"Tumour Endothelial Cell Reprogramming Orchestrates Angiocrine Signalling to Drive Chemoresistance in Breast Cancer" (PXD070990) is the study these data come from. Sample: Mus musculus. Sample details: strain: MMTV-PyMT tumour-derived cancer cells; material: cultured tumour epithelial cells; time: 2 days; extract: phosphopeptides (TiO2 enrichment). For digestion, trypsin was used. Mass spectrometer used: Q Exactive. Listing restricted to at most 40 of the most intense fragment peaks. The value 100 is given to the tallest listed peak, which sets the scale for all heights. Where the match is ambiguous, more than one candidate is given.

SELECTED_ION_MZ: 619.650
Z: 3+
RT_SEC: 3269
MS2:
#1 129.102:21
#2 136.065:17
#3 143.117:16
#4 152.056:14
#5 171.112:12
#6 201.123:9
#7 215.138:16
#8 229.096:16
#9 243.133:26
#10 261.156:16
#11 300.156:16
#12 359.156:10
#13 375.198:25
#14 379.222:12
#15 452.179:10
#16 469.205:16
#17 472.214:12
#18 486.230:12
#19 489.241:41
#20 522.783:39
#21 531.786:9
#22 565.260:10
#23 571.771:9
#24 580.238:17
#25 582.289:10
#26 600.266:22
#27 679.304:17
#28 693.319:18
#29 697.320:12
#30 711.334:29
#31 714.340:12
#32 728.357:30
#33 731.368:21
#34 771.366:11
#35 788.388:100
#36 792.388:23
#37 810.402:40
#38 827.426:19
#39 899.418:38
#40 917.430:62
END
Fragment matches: 129.102 y1-H2O | 143.117 int GI-CO | 171.112 int GI | 201.123 b2 | 215.138 int IE-CO | 243.133 int IE | 261.156 y2 | 300.156 int GIE | 375.198 y3 | 469.205 b5-NH3 | 472.214 y4-NH3 | 486.230 b5 | 489.241 y4 | 582.289 b6-NH3 | 711.334 b7-NH3 | 714.340 y6-NH3 | 728.357 b7 | 731.368 y6 | 771.366 y7-NH3 | 788.388 y7 | 810.402 b8-NH3 | 827.426 b8 | 899.418 y8-H2O | 917.430 y8
Best match: LSNNGIEVIEGLENNNK (confidence 99%)
Calculated mass: 1855.9276 Da; Share of listed intensity explained: 70%; Bonds covered: 10 of 16; Source protein: Protein phosphatase 1 regulatory subunit 7 (Ppp1r7, Q3UM45); Position in protein: 260-276; Taxon: Mus musculus; Order not fixed by the main ion series: L1-S2, N3-G5, I6-E7, L12-E13, N16-K17